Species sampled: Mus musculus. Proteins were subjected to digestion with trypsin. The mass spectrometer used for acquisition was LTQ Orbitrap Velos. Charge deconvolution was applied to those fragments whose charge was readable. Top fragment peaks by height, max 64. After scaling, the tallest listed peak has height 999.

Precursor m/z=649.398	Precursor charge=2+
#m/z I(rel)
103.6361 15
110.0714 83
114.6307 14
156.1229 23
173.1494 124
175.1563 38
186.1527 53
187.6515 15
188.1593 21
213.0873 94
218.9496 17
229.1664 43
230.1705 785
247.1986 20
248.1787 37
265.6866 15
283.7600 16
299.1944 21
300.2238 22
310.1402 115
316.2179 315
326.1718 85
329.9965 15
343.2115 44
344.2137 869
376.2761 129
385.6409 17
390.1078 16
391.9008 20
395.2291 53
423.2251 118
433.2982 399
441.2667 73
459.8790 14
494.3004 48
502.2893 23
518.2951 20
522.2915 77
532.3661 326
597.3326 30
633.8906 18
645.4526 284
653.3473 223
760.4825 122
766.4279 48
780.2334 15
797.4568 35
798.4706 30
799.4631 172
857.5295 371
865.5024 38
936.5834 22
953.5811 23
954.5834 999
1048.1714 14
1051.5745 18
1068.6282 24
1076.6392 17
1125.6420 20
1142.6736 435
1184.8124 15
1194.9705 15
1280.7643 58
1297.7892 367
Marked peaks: 376.28 = y1 +K[+229.1629], 433.30 = y2 +G, 532.37 = y3 +V, 645.45 = y4 +I, 760.48 = y5 +D, 857.53 = y6 +P, 954.58 = y7 +P, 344.21 = b1 +[+229.1629]-N, 441.27 = b2 +P, 653.35 = b4 +PD, 766.43 = b5 +I, 865.50 = b6 +V, 316.22 = a1, 1297.79 = prec, 213.09 = internal-PD, 310.14 = internal-PPD, 326.17 = internal-PDI, 423.23 = internal-PPDI, 522.29 = internal-PPDIV, 230.17 = whole tag
Hits:
  [+229.1629]-NPPDIVGK[+229.1629] (confidence 99%)
Modifications: a TMT 6/10/11-plex tag on the N-terminus and a TMT 6/10/11-plex tag on K8
Molecular formula: C53[13C]8H102N12[15N]2O16
Calculated monoisotopic mass: 1296.7807 Da
Matched intensity: 76%
Bonds covered: 7 of 7
Species: Mus musculus